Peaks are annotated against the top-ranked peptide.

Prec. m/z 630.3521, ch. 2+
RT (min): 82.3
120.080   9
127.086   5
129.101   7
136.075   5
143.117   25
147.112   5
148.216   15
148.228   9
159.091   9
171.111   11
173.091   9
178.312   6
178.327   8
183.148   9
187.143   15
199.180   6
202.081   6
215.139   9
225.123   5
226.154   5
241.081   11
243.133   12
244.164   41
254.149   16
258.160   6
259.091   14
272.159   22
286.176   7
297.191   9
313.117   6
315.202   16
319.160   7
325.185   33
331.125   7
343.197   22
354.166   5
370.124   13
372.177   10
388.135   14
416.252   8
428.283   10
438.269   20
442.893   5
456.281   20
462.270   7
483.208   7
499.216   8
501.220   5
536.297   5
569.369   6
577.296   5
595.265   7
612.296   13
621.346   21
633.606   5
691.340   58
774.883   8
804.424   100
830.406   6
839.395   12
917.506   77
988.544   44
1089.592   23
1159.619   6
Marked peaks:
* 120.080 = imm. F
* 129.101 = y1-H2O
* 143.117 = a2
* 147.112 = y1
* 171.111 = b2
* 173.091 = internal-TA
* 187.143 = internal-LT-CO
* 215.139 = internal-LT
* 226.154 = y2-H2O
* 244.164 = y2
* 254.149 = b3-H2O
* 272.159 = b3
* 286.176 = internal-LTA
* 297.191 = y3-H2O
* 315.202 = y3
* 325.185 = b4-H2O
* 343.197 = b4
* 428.283 = a5
* 438.269 = b5-H2O
* 456.281 = b5
* 462.270 = y4
* 536.297 = y10-H2O++
* 569.369 = b6
* 577.296 = y5
* 621.346 = precursor-H2O++
* 691.340 = y6
* 804.424 = y7
* 917.506 = y8
* 988.544 = y9
* 1089.592 = y10
Rank 1: GLTALINDFAPK (near certain)
PTMs: none
Formula: C58H94N14O17
Calculated monoisotopic mass: 1258.6921 Da
Explained intensity: 70%
Cleavages seen: 10 of 11
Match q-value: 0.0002
Precursor neutral mass: 1258.690 Da
Order not fixed by the main ion series: G1-L2

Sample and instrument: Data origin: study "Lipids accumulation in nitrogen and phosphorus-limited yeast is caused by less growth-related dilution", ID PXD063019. Organisms in this study: Yarrowia lipolytica and Rhodotorula toruloides. The sample: strain: IFO0880; material: cells; method: label-free data-dependent acquisition, Orbitrap Fusion Lumos. Digested with trypsin. The data were collected using HCD fragmentation.